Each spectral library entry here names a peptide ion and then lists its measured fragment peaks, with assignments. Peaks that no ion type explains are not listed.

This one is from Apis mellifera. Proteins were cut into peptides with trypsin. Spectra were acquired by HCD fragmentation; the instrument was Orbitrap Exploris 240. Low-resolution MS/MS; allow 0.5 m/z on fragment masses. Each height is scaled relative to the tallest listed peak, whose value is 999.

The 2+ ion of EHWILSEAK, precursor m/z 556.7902
(110.07,420) <imm H>,
(129.19,687) <y1-H2O>,
(147.18,670) <y1>,
(159.18,306) <imm W>,
(218.19,656) <y2>,
(249.11,999) <b2-H2O>,
(267.17,595) <b2>,
(434.25,295) <y4>,
(435.23,301) <b3-H2O>,
(453.23,231) <b3>,
(547.34,225) <y5>,
(661.46,211) <b5-H2O>
Estimated confidence: 99%